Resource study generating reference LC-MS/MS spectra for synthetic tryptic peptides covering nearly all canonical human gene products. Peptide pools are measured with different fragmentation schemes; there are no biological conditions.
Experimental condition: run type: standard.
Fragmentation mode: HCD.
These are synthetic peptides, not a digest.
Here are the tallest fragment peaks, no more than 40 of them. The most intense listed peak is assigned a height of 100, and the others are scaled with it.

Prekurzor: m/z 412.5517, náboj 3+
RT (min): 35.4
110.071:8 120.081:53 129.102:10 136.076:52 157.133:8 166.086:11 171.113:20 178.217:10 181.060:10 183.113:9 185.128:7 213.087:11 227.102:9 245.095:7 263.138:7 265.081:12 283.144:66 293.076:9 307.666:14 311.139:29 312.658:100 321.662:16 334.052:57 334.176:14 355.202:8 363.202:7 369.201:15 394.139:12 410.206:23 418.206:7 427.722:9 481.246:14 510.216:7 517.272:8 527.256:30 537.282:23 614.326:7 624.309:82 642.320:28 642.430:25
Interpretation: FYVALPDSPAR (0.90)
Mods: none
Formula: C58H86N14O16
Monoisotopic mass: 1234.6346 Da
Neutral mass: 1234.633 Da
Order not fixed by the main ion series: F1-Y2, P6-R11
Explained peaks:
ion	m/z
y6+	642.320
y6++	321.662
b2+	311.139
b3+	410.206
b4+	481.246
y5-H2O+	527.256
y6-H2O+	624.309
y6-H2O++	312.658
y7-H2O++	369.201
a2+	283.144
int. AL-CO	157.133
int. VA	171.113
int. AL	185.128
int. PD	213.087
int. YV	263.138
int. YVA	334.176
imm F	120.081
imm Y	136.076